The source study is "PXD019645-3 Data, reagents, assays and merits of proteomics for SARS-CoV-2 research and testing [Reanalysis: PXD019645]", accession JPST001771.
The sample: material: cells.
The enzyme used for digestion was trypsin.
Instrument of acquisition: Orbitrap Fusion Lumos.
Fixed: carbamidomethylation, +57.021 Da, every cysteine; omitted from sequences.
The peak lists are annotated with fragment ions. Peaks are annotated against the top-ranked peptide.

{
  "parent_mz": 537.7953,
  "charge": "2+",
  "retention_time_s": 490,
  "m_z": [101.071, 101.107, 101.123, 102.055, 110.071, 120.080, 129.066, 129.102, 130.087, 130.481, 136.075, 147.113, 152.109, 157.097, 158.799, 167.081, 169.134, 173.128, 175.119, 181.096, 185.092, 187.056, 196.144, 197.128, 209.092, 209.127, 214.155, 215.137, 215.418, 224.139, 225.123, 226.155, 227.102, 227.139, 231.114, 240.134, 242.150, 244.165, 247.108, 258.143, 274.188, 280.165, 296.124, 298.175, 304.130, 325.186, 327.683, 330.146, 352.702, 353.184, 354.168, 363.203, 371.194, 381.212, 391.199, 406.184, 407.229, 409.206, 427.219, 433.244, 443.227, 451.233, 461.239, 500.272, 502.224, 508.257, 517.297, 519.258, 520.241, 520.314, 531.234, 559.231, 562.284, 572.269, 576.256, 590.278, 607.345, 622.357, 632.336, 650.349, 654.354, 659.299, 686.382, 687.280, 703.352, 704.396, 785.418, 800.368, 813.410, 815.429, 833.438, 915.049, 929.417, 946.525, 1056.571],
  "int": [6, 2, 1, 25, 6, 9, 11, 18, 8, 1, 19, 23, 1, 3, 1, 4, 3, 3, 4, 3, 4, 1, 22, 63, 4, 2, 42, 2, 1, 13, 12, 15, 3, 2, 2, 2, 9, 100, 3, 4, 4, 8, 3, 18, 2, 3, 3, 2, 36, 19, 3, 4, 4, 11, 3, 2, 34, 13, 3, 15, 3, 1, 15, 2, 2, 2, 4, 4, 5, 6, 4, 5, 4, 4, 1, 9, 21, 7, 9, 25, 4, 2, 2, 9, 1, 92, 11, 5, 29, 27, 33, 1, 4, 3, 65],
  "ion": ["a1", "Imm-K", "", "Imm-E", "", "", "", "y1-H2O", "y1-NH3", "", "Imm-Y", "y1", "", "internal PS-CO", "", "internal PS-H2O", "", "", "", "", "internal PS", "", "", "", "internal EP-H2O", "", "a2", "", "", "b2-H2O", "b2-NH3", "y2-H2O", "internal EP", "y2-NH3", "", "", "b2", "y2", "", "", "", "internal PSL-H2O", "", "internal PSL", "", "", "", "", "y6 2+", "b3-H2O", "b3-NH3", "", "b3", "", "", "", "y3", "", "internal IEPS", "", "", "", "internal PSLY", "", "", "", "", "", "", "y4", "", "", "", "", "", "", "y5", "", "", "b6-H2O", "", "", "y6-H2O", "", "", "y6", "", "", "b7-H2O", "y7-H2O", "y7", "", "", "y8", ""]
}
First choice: QIEPSLYPK (99%)
Formula: C50H79N11O15; Mass error: +0.3 ppm; Matched intensity: 65%; Bonds covered: 8 of 8; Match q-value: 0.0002; Neutral mass: 1073.576 Da; Stretches of unproven order: none